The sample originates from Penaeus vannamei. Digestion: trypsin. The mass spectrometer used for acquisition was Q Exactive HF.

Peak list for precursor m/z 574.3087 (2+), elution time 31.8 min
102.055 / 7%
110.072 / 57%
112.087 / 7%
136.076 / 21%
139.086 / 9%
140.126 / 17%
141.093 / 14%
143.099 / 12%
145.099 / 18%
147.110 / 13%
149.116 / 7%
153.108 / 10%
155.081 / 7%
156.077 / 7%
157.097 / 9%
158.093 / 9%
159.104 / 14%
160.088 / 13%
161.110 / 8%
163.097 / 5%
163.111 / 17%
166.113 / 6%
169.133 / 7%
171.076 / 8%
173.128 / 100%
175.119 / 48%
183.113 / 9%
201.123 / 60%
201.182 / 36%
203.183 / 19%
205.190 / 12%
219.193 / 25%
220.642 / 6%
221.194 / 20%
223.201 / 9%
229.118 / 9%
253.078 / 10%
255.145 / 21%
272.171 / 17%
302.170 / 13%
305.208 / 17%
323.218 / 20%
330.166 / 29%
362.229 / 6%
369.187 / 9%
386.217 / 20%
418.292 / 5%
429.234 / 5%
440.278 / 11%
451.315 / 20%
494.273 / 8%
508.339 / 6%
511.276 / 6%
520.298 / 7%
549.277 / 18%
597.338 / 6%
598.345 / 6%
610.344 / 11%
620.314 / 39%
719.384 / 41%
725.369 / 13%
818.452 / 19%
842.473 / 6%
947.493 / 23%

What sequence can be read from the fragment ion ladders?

The precursor sits at m/z 574.3087 with charge 2+, so the neutral mass is 1146.603 Da.

y series, read from the C-terminus, starting from water plus a proton (19.018):
y1 175.119: +156.101 = R
y2 272.171: +97.052 = P
y3 386.217: +114.046 = N
y4 549.277: +163.060 = Y
y5 620.314: +71.037 = A
y6 719.384: +99.070 = V
y7 818.452: +99.068 = V
y8 947.493: +129.041 = E
What remains between the final y ion and the whole peptide (MH+)? 200.12 = a mass that would fit L/I + S, or T + V

Series: b; read from: N-terminus; start: a proton (1.007):
b2 201.123: +200.116 = a mass that would fit L/I + S, or T + V
b3 330.166: +129.043 = E
b4 429.234: +99.068 = V

Combined: {200.116}EVVAYNPR. These steps give only the mass of each gap.

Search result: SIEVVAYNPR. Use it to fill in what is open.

- SI: calculated 200.116, observed 200.116
The peptide's calculated mass is 1146.603 Da.

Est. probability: 99%
Peak annotations:
173.128 a2
201.123 b2
175.119 y1
719.384 y6
620.314 y5
330.166 b3
947.493 y8
136.076 immonium Y
255.145 y2-NH3
386.217 y3
818.452 y7
549.277 y4
272.171 y2
302.170 a3
369.187 y3-NH3
229.118 internal-EV
158.093 y1-NH3
183.113 b2-H2O
112.087 immonium R-NH3
102.055 immonium E
429.234 b4